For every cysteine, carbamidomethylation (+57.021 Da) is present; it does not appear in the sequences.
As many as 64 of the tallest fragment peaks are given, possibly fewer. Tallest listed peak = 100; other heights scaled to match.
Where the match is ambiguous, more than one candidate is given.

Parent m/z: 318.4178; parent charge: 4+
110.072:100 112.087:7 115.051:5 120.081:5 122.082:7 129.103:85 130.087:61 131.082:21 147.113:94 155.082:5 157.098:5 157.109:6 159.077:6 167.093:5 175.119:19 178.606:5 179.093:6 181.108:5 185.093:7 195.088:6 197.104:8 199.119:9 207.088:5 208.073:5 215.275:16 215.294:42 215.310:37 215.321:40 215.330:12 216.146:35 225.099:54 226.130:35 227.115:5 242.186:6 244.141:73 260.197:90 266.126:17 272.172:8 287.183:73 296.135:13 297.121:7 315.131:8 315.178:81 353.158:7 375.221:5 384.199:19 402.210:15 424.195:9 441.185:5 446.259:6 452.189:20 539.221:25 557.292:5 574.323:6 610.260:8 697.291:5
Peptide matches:
#1 RSASASHQADIK: 99%
PTMs: none
Mass error: -0.4 ppm
Explained intensity: 76%
Backbone bonds with an ion: 8 of 11
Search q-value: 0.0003
From protein: Delta(14)-sterol reductase LBR (LBR, Q14739)
Organism: Homo sapiens
Residues whose order the peaks leave open: R1-S2, A5-H7
Peak labels:
110.07 immonium H
112.09 immonium R-NH3
129.10 y1-H2O
130.09 y1-NH3
131.08 SA-CO internal
147.11 y1
159.08 SA internal
197.10 SH-CO internal
207.09 SH-H2O internal
216.15 a2
225.10 SH internal
226.13 b2-H2O
227.12 b2-NH3
242.19 y2-H2O
244.14 b2
260.20 y2
266.13 HQ internal
287.18 a3
296.14 ASH internal
315.13 QAD internal
315.18 b3
353.16 SHQ internal
375.22 y3
384.20 b4-H2O
402.21 b4
424.20 ASHQ internal
446.26 y4
452.19 HQAD internal
557.29 y5-NH3
574.32 y5

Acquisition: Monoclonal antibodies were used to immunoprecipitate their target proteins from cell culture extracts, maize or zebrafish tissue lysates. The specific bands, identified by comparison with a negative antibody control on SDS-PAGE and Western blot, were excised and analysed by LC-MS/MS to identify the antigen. Sample conditions: material: SDS-PAGE gel band of immunoprecipitate; treatment: immunoprecipitation with monoclonal antibody; extract: antibody pull-down, in-gel digest. Protease used: trypsin. MS/MS fragmentation: HCD.